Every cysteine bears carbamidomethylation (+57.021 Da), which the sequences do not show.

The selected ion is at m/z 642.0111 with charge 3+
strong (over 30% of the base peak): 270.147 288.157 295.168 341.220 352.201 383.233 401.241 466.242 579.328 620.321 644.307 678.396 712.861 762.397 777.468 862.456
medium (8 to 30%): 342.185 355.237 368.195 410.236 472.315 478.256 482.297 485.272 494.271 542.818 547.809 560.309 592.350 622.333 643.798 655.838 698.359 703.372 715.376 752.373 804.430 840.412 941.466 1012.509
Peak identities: 478.256 = y4; 840.412 = y7; 941.466 = y8; 1012.509 = y9; 620.321 = y12^2; 655.838 = y13^2; 712.861 = y14^2; 762.397 = y15^2; 862.456 = y17^2; 288.157 = b3; 401.241 = b4; 270.147 = b3-18; 383.233 = b4-18; 482.297 = b5-18
Suggested sequence: SLSLVNAGGIATSFQHHGK (99%)
Modifications: none
Elemental formula: C84H134N26O26
Calculated monoisotopic mass: 1922.9963 Da
Precursor error: +7.9 ppm
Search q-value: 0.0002
From protein: MGS-like domain-containing protein (LOC123445371, A0A8I6XD03)
Residues: 301-319
Neutral mass: 1923.011 Da
Residues whose order the peaks leave open: S1-L2, G8-I10, S13-Q15, H16-K19

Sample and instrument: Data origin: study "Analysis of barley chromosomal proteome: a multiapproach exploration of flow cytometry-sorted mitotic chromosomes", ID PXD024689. Organism(s): Hordeum vulgare. Sample details: strain: Morex. The protease used was trypsin. The instrument used was maXis.